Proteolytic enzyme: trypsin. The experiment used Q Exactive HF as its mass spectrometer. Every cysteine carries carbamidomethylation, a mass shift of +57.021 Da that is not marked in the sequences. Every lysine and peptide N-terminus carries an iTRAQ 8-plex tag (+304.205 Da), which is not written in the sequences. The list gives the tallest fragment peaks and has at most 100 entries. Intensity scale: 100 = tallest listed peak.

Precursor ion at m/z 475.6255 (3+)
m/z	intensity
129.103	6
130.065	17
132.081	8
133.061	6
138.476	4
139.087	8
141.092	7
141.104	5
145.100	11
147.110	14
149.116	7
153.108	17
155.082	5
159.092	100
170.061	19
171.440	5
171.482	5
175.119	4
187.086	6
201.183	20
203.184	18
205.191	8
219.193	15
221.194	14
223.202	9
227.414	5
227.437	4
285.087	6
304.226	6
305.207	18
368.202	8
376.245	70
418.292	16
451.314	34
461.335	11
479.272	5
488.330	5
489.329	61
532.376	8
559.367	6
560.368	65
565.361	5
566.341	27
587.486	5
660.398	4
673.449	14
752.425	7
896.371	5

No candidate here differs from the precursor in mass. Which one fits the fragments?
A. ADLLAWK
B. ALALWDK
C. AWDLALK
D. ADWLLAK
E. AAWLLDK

ALALWDK, labeled B.

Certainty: 98%
What each peak is:
159.092  immonium W
305.207  tag ion
368.202  y3-NH3²⁺
376.245  b1
451.314  y1
461.335  a2
489.329  b2
532.376  a3
560.368  b3
566.341  y2
673.449  b4
752.425  y3